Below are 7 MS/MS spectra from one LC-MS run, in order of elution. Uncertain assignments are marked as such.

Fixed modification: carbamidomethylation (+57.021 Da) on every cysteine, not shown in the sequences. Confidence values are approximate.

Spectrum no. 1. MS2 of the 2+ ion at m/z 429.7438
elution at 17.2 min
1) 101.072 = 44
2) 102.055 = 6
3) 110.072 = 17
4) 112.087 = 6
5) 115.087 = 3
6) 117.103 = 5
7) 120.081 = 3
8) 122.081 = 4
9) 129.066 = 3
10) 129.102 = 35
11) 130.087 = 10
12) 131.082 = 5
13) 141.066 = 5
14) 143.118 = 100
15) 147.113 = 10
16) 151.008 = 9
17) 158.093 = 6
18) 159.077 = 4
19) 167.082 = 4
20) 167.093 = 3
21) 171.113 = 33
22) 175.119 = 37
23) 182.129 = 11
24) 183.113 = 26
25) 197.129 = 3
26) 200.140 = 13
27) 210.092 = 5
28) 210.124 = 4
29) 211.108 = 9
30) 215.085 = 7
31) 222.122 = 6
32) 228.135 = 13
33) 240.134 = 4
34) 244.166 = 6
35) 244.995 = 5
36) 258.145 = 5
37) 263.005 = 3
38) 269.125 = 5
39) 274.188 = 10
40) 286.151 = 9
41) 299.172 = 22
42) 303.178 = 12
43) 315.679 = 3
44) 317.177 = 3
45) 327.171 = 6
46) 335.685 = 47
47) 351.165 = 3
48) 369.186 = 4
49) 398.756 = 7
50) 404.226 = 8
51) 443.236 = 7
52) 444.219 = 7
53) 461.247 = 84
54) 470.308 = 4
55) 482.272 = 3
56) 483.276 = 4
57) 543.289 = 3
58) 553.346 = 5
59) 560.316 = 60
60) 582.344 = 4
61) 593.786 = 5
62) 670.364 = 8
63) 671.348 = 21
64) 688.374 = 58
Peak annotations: 143.12 (a2) | 461.25 (y4) | 560.32 (y5) | 688.37 (y6) | 335.69 (y6-H2O++) | 101.07 (imm Q) | 175.12 (y1) | 171.11 (b2) | 299.17 (b3) | 671.35 (y6-NH3) | 200.14 (internal VQ-CO) | 228.14 (internal VQ) | 303.18 (y2) | 286.15 (y2-NH3) | 404.23 (y3) | 670.36 (y6-H2O) | 443.24 (y4-H2O) | 444.22 (y4-NH3) | 112.09 (imm R-NH3) | 222.12 (y4-H2O++) | 158.09 (y1-NH3) | 141.07 (internal GT-H2O) | 131.08 (internal GT-CO) | 258.15 (internal VGT) | 159.08 (internal GT) | 240.13 (internal VGT-H2O) | 543.29 (y5-NH3)
Proposed peptide: AVQVGTQR
Confidence: 98%
Elemental formula: C35H63N13O12 | Precursor mass error: +1.3 ppm

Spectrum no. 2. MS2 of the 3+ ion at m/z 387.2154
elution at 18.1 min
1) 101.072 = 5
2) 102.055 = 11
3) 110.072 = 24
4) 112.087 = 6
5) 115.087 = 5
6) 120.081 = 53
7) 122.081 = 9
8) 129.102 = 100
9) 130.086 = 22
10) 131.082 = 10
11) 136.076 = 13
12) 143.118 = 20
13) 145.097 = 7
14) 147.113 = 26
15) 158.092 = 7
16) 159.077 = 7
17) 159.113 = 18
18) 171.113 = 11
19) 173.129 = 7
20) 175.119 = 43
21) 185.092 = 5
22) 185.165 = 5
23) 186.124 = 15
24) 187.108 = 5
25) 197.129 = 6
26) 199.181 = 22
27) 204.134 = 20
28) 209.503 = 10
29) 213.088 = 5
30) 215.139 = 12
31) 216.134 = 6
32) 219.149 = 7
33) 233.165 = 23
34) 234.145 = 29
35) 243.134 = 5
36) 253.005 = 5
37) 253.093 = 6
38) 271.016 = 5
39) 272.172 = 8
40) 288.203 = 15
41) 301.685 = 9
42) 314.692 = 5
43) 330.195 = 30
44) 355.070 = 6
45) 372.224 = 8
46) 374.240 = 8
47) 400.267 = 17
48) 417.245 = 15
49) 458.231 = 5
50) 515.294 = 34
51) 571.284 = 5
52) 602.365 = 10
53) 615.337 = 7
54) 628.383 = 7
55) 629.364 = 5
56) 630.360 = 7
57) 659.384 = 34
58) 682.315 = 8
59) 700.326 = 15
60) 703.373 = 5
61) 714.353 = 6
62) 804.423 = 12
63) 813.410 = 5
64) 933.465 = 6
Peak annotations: 129.10 (y1-H2O) | 234.15 (y2) | 147.11 (y1) | 199.18 (a2) | 130.09 (y1-NH3) | 804.42 (y7) | 102.06 (imm E) | 112.09 (imm R-NH3) | 216.13 (y2-H2O) | 933.47 (y8) | 458.23 (y8-H2O++) | 703.37 (y6)
Proposed peptide: IIETTRPDSK
Confidence: 90%
Elemental formula: C49H86N14O18 | Precursor mass error: -0.1 ppm

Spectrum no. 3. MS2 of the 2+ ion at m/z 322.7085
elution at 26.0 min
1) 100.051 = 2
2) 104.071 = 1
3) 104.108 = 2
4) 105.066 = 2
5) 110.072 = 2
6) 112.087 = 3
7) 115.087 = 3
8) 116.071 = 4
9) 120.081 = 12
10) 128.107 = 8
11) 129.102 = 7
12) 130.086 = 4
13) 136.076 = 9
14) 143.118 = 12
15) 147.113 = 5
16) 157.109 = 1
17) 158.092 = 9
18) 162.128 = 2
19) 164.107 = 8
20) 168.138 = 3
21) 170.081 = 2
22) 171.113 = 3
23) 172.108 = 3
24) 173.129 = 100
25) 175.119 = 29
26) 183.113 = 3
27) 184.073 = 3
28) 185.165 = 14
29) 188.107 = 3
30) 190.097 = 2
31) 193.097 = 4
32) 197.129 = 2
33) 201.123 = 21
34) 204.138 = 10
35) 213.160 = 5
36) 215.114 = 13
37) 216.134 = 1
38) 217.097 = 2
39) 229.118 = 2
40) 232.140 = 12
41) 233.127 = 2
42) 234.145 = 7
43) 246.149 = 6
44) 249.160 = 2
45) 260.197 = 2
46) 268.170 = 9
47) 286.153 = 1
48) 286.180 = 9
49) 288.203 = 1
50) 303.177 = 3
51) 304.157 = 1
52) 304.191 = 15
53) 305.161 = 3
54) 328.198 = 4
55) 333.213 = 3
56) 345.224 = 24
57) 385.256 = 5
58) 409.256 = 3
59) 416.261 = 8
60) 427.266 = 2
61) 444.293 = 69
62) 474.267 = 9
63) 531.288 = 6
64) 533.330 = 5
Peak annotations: 201.12 (y2-NH3) | 129.10 (y1-H2O) | 147.11 (y1) | 328.20 (b4) | 130.09 (y1-NH3) | 183.11 (b2-NH3) | 409.26 (b5-H2O) | 427.27 (b5)
Proposed peptide: KAGAVAK
Confidence: 35%

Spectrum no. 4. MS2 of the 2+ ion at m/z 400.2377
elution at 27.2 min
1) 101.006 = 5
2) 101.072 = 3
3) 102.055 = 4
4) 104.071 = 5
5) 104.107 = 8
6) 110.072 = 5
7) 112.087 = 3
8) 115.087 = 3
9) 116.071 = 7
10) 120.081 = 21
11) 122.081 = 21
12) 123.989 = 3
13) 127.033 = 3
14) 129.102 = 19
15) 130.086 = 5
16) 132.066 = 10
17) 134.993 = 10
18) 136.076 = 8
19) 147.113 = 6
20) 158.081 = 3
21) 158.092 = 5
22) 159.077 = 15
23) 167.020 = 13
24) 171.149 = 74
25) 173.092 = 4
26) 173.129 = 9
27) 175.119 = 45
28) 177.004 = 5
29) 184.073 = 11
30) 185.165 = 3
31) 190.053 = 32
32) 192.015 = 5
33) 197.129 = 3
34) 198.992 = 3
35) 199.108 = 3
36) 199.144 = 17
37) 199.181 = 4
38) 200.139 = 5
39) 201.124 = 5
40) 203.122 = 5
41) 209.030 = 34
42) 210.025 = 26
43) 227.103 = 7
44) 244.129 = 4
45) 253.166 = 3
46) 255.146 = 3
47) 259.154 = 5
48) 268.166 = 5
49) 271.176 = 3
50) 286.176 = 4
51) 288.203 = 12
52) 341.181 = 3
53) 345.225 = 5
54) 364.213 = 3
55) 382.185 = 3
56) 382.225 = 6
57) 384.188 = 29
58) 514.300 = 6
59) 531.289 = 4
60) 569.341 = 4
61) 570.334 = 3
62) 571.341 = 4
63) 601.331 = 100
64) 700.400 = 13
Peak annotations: 601.33 (y5) | 171.15 (a2) | 175.12 (y1) | 384.19 (y3-NH3) | 199.14 (b2) | 700.40 (y6) | 173.13 (internal SL-CO) | 227.10 (internal PE) | 514.30 (y4) | 158.09 (y1-NH3) | 268.17 (b3-H2O) | 201.12 (internal SL) | 102.06 (imm E) | 286.18 (b3) | 199.11 (internal PE-CO) | 112.09 (imm R-NH3)
Proposed peptide: VVSLPER
Confidence: 50%

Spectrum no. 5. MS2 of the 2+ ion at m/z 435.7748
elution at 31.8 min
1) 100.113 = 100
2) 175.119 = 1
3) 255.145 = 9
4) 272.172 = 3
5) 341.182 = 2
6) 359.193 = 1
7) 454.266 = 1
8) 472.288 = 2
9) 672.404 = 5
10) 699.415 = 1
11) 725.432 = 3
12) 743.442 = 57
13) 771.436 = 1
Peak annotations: 255.15 (y2-NH3) | 272.17 (y2) | 472.29 (y4) | 175.12 (y1)
Proposed peptide: ALTLSLPR
Confidence: 80%

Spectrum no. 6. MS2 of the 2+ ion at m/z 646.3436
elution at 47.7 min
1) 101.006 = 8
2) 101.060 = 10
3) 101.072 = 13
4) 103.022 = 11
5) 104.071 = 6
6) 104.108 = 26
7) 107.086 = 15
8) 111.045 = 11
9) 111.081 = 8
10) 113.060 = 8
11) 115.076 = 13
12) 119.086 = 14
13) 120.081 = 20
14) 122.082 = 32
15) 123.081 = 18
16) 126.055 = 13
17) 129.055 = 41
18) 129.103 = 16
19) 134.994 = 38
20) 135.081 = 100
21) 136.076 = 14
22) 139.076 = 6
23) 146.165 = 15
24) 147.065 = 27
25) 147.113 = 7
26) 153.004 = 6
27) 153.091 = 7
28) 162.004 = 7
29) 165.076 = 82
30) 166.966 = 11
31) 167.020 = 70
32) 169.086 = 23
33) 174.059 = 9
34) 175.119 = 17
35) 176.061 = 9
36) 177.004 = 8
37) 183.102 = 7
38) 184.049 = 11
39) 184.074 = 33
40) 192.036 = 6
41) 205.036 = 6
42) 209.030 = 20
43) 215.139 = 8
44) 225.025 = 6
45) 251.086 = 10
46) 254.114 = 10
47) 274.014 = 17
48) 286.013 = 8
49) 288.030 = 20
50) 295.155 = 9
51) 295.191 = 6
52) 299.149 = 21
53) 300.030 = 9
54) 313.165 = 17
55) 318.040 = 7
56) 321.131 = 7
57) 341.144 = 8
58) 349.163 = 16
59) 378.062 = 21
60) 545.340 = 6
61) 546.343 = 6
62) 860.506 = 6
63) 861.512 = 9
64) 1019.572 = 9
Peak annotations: no assignments
Proposed peptide: unknown

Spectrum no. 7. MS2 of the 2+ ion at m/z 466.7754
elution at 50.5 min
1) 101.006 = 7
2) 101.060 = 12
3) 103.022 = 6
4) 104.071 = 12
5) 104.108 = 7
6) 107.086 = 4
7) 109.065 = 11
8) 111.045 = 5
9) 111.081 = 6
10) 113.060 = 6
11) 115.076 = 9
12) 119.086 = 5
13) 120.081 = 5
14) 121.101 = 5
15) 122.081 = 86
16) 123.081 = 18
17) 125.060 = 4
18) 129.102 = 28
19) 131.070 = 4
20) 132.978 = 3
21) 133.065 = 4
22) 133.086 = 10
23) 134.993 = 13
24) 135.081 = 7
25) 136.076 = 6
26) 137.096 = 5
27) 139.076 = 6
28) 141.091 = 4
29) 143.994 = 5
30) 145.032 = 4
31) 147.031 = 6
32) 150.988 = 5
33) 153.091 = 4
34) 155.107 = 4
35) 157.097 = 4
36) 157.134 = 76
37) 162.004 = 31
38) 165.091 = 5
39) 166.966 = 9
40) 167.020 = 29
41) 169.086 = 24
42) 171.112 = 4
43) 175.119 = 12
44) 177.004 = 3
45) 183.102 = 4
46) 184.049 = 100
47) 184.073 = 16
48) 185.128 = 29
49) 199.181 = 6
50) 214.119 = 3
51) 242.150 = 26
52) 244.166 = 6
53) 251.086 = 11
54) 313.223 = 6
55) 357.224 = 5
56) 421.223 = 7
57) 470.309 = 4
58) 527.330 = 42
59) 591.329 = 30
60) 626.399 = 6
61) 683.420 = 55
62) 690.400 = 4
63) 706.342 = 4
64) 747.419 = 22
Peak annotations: no assignments
Proposed peptide: unassigned
Several fragments fit a peptide of similar m/z: ALGVGLVM[Oxidation]R (2+, m/z 466.27): 175.12 (y1) | 185.13 (b2) | 242.15 (b3) | 421.22 (y3) | 591.33 (y5) | 690.40 (y6) | 747.42 (y7)

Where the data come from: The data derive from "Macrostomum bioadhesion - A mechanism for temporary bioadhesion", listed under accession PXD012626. The specimen is from Macrostomum lignano. Sample details: strain: DV1. The protease here was trypsin. The instrument in this experiment was Q Exactive; ions were fragmented by HCD.